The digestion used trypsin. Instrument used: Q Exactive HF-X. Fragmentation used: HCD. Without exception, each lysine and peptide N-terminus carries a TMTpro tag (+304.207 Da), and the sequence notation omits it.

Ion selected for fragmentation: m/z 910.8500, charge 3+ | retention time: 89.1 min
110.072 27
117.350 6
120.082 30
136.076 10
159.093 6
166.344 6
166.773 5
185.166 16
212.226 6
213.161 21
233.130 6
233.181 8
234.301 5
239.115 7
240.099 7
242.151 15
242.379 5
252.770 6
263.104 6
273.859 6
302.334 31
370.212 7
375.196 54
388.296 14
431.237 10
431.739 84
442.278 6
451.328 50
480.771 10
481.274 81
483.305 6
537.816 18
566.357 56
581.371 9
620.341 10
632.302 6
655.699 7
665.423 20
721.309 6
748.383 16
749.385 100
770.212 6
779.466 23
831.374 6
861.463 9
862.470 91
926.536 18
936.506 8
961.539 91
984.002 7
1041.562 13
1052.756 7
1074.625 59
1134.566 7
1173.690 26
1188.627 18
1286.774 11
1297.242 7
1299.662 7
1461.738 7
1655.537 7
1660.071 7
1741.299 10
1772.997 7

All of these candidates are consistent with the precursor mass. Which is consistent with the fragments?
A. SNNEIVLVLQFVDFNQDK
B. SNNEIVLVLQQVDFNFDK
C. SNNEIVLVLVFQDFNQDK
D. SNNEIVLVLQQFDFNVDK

Option D. Totals of matched b and y ions: 9 for A, 10 for B, 9 for C and 14 for D.

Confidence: almost certain
Ions assigned: 451.328 -> y1; 566.357 -> y2; 665.423 -> y3; 779.466 -> y4; 926.536 -> y5; 1041.562 -> y6; 1188.627 -> y7; 620.341 -> b3; 749.385 -> b4; 862.470 -> b5; 961.539 -> b6; 1074.625 -> b7; 1173.690 -> b8; 1286.774 -> b9; 1299.662 -> y8-NH3; 185.166 -> int. IV-CO; 213.161 -> int. IV; 242.151 -> int. LQ; 263.104 -> int. FD; 370.212 -> int. LQQ; 120.082 -> imm F